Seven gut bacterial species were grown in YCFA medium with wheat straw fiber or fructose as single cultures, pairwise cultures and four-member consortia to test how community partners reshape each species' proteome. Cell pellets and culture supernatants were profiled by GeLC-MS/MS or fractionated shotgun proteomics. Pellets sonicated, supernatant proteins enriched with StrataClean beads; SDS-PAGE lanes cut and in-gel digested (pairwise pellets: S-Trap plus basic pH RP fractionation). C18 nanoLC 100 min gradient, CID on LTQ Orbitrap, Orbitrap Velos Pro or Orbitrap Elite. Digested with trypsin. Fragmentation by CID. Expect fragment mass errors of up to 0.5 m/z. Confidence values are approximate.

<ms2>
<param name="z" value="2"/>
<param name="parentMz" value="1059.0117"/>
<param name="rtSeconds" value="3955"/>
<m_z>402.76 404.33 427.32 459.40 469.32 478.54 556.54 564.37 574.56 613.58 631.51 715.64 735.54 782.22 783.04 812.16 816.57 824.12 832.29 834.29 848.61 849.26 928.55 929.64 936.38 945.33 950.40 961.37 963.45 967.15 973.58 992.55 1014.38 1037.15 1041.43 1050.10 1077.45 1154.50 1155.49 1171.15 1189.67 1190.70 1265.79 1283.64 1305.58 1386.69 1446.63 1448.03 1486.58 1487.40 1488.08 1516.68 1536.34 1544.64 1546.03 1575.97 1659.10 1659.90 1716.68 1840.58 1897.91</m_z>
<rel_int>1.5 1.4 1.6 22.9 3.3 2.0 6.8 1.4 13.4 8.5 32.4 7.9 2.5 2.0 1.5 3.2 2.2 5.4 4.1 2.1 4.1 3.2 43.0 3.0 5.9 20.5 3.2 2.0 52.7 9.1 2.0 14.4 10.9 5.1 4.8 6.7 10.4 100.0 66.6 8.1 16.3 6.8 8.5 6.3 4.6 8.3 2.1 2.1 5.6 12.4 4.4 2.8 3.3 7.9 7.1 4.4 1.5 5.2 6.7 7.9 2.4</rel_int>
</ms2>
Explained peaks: y12 1154.50 | y12 M+1 1155.49 | b8 963.45 | y10 928.55 | y7 631.51 | y5 459.40 | b8-H2O 945.33 | b10 1189.67 | y6 574.56 | y18^2 967.15 | y7-H2O 613.58 | y13-H2O 1265.79 | b10 M+1 1190.70 | y6-H2O 556.54 | precursor-H2O^2 1050.10 | y13 1283.64 | y15 1575.97 | y10 M+1 929.64 | b7-H2O 816.57 | y14 1446.63
Suggested sequence: LADIEEYEPEPSLGN[Deamidated]GGLGR
Est. probability: 0.85
PTMs: deamidation on N15
Precursor error: +6.0 ppm
Intensity explained: 69%
Bond coverage: 9 of 19
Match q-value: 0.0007
Protein: Alpha-1,4 glucan phosphorylase (SAMN02745229_03472, A0A1M6D8T3)
Residues: 99-118
Organism: Butyrivibrio fibrisolvens
Observed mass: 2116.009 Da